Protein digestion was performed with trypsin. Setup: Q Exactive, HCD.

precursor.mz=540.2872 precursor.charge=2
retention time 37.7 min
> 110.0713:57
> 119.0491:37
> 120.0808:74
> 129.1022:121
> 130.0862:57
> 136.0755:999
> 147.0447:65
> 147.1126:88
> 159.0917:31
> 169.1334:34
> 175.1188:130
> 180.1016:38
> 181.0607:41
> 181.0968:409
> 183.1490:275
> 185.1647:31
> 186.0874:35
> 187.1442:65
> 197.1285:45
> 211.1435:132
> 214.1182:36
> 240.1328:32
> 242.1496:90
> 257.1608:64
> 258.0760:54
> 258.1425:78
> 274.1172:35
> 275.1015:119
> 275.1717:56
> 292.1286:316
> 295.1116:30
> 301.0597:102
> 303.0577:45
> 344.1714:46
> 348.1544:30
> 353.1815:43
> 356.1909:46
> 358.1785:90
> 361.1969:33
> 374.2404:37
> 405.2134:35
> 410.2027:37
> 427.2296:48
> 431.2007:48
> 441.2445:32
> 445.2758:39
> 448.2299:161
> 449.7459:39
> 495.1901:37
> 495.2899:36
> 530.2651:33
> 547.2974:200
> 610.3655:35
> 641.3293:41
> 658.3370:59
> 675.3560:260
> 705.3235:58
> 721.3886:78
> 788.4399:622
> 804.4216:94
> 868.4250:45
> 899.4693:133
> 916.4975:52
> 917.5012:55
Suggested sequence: YQLQVSWR
How sure: 99%
Not ruled out: none
PTMs: none
Mass error: +3.6 ppm
Explained intensity: 53%
Bond coverage: 7 of 7
Measured neutral mass: 1078.560 Da
Order not shown by the fragments: none
Matched peaks:
Imm-Y 136.0755
Imm-W 159.0917
y1 175.1188
int. QL 242.1496
b2-H2O 274.1172
b2-NH3 275.1015
b2 292.1286
y2-NH3 344.1714
y2 361.1969
b3 405.2134
y3-NH3 431.2007
y3 448.2299
y7-H2O 2+ 449.7459
y4 547.2974
y5 675.3560
y6 788.4399
y7-NH3 899.4693
y7 916.4975
y7 iso1 917.5012